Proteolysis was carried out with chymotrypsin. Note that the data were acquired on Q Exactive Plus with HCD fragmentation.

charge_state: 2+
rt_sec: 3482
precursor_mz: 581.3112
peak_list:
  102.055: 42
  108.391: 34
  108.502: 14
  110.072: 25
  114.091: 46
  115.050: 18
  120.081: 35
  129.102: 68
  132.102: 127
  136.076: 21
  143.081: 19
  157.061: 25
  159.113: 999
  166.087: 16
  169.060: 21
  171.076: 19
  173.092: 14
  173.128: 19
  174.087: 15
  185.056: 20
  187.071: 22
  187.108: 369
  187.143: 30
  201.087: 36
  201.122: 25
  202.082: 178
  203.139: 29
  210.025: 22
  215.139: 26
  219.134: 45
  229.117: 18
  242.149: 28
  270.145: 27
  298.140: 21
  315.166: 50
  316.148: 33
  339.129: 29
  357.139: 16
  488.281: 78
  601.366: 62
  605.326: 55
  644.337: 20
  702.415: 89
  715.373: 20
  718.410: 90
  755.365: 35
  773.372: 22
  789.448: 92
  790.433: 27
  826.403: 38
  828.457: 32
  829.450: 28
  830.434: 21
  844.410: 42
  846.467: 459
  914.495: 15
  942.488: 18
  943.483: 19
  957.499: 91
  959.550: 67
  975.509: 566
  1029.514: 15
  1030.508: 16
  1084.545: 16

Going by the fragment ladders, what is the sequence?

In neutral form, the 2+ precursor at m/z 581.3112 has a mass of 1160.608 Da.

y series, C-terminal end first, starting from the mass of water plus a proton (19.018):
y1 132.102: +113.084 = L/I
y2 203.139: +71.037 = A
y4 488.281: +285.142 = possibly E + R, or V + W (order not shown)
y5 601.366: +113.085 = L/I
y6 702.415: +101.049 = T
y7 789.448: +87.033 = S
y8 846.467: +57.019 = G
y9 975.509: +129.042 = E
From the end of the y ladder to the whole peptide (MH+): 186.11 = possibly S + V (order not shown)

b fragments, read from the N-terminus, starting with one proton (1.007):
b2 187.108: +186.101 = possibly S + V (order not shown)
b3 316.148: +129.040 = E
b? 830.434: +514.286 = an unread stretch
b? 1030.508: +200.074 = possibly A + E (order not shown)
Spacing between the final b ion and MH+ minus water: 113.10 = L/I

Across the two ladders, b 830.434 to the complement of y 488.281: 156.09 = R
Across the two ladders, b 830.434 to the complement of y 203.139: 129.05 = E

The steps fix {186.101}EGSTLREAL, where a mass stands for residues that they leave open. Mass does not tell L from I, so L stands for either.

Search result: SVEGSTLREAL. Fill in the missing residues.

SV weighs 186.100, for the gap of 186.101.
Total: 1160.604 Da calculated, 1160.608 Da from the precursor.

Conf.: 99%
Fragment ions: 102.055 is Imm-E | 114.091 is y(1)-H2O | 132.102 is y(1) | 159.113 is a(2) | 169.060 is int EG-H2O | 173.092 is int EA-CO | 187.071 is int EG | 187.108 is b(2) | 187.143 is int TL-CO | 201.087 is int EA | 201.122 is int VE-CO | 203.139 is y(2) | 215.139 is int TL | 229.117 is int VE | 298.140 is b(3)-H2O | 316.148 is b(3) | 488.281 is y(4) | 601.366 is y(5) | 702.415 is y(6) | 789.448 is y(7) | 828.457 is y(8)-H2O | 830.434 is b(8) | 846.467 is y(8) | 957.499 is y(9)-H2O | 975.509 is y(9) | 1030.508 is b(10)